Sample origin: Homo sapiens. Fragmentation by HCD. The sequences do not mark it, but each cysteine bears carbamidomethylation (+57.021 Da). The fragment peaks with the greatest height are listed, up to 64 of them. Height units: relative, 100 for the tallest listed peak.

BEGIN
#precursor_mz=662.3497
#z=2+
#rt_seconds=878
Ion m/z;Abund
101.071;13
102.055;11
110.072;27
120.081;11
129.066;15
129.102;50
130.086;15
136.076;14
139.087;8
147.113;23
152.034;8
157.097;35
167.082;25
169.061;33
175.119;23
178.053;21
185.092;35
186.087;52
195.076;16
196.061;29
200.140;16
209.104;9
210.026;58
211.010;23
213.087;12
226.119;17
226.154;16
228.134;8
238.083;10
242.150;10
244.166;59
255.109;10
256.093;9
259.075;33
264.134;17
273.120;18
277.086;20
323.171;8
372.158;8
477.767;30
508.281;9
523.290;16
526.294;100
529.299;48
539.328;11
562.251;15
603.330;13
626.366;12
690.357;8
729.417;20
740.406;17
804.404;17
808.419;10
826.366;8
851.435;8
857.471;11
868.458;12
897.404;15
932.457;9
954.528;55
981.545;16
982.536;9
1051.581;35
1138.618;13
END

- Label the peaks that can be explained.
  147.113 y(1), 244.166 y(2), 529.299 y(5), 729.417 y(7), 857.471 y(8), 954.528 y(9), 477.767 y(9) 2+, 1051.581 y(10), 526.294 y(10) 2+, 1138.618 y(11), 186.087 b(2), 273.120 b(3), 129.102 y(1)-H2O, 130.086 y(1)-NH3, 226.154 y(2)-H2O, 169.061 b(2)-NH3, 255.109 b(3)-H2O, 256.093 b(3)-NH3, 323.171 int PPQ, 523.290 int PPQSL, 101.071 Imm-Q

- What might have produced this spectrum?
  GQSPPQSLPSTPK (0.99)